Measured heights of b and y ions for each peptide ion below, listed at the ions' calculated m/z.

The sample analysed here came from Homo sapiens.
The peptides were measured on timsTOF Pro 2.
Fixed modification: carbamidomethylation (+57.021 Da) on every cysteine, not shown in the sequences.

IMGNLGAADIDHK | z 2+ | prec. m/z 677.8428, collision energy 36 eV
245.132	94	b2
284.172	100	y2
399.199	8	y3
416.196	23	b4
529.280	67	b5
586.302	8	b6
657.339	70	b7
698.347	82	y6
769.384	54	y7
826.405	89	y8
843.403	73	b9
939.489	61	y9
1053.532	19	y10
1071.514	53	b11
1110.554	64	y11
1241.594	8	y12

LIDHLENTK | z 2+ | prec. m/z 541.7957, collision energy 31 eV
227.175	4	b2
248.160	47	y2
479.261	34	b4
491.246	53	y4
592.345	47	b5
604.330	100	y5
721.388	30	b6
741.389	36	y6
835.431	32	b7
856.416	49	y7
936.479	30	b8
969.500	28	y8

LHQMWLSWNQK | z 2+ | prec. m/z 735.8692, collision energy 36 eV
251.150	32	b2
275.171	41	y2
379.209	100	b3
389.214	44	y3
510.249	45	b4
575.294	44	y4
662.326	99	y5
696.329	44	b5
775.410	45	y6
809.413	37	b6
896.445	15	b7
961.489	45	y7
1082.524	33	b8
1092.530	45	y8
1220.588	43	y9
1324.625	26	b10

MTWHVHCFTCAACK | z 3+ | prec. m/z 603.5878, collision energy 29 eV
233.095	100	b2
307.143	19	y2
378.181	47	y3
449.218	43	y4
556.234	42	b4
600.758	39	b9++
609.248	86	y5
695.794	78	y11++
710.296	45	y6
716.291	54	b11++
751.810	73	b12++
788.834	79	y12++
792.361	38	b6
839.358	65	y13++
857.364	45	y7
952.392	30	b7
1017.395	18	y8
1099.460	42	b8
1154.454	40	y9
1253.522	36	y10

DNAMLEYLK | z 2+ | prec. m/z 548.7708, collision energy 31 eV
230.077	46	b2
260.197	61	y2
301.114	74	b3
423.260	68	y3
552.303	86	y4
665.387	100	y5
796.427	91	y6
867.464	46	y7

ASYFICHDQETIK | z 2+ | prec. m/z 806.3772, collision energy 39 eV
322.140	78	b3
361.245	57	y3
469.208	66	b4
582.292	100	b5
618.346	60	y5
733.373	61	y6
870.432	71	y7
994.409	83	b8
1030.462	64	y8
1143.546	40	y9
1290.615	64	y10
1352.558	51	b11